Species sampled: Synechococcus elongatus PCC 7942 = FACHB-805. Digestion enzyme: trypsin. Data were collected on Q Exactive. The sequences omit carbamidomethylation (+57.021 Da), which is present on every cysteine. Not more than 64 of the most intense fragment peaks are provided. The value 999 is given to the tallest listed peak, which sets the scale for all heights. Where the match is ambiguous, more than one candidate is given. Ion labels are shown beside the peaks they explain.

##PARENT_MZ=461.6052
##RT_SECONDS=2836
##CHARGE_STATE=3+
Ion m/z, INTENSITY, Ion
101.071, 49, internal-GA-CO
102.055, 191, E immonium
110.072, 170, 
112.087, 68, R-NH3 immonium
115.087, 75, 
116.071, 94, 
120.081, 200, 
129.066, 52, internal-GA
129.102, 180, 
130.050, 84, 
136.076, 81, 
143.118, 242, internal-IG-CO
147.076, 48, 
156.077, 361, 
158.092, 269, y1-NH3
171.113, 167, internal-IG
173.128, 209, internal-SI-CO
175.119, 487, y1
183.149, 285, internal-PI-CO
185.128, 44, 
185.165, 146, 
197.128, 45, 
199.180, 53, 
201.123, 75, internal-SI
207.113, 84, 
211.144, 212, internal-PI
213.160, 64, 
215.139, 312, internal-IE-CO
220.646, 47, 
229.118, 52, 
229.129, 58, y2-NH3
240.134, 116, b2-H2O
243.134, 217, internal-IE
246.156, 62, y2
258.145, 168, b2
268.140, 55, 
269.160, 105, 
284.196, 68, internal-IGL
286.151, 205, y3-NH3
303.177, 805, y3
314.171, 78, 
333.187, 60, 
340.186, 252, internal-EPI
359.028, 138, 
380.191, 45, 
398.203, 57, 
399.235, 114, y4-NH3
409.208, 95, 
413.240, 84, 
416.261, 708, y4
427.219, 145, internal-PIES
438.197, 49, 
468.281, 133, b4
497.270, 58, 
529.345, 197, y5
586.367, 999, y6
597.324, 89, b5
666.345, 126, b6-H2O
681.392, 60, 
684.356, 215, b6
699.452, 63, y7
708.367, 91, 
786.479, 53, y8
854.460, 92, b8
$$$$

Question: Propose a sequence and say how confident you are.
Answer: {"KEPIESIGLLGAR": 0.99}

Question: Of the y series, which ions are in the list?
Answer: y1, y2, y3, y4, y5, y6, y7 and y8.

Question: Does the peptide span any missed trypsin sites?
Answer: Number missed: 1, directly after K1.